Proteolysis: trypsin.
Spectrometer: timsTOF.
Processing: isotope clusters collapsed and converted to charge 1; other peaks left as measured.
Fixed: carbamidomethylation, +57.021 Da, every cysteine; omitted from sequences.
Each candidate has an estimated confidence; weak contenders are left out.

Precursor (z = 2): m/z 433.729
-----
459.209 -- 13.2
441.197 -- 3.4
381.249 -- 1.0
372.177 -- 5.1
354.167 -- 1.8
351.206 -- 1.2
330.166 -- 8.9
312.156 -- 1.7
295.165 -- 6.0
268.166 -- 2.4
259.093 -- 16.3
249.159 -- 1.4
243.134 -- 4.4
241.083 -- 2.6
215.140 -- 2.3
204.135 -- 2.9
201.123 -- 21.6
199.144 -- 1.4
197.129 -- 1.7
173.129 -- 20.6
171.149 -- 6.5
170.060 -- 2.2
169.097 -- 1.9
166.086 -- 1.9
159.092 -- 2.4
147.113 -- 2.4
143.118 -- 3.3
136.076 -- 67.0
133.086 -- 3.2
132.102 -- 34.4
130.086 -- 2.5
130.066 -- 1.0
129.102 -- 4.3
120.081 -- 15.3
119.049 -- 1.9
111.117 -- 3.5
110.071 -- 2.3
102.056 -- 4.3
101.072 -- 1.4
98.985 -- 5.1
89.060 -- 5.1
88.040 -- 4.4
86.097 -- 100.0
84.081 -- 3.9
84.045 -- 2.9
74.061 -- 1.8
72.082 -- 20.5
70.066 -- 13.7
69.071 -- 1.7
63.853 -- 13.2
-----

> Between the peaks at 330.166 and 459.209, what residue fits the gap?
For a gap of 129.043, the match is glutamate (E), with residue mass 129.043.

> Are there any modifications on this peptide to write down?
Negative.

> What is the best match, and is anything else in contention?
SLEEIYL
ID confidence: good

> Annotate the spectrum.
132.102 → y1
295.165 → y2
201.123 → b2
330.166 → b3
459.209 → b4
312.156 → b3-H2O
441.197 → b4-H2O
173.129 → a2
215.140 → LE-CO internal
241.083 → EE-H2O internal
243.134 → LE internal
259.093 → EE internal
354.167 → LEE-H2O internal
372.177 → LEE internal
84.045 → imm. E-H2O
86.097 → imm. L/I
102.056 → imm. E
136.076 → imm. Y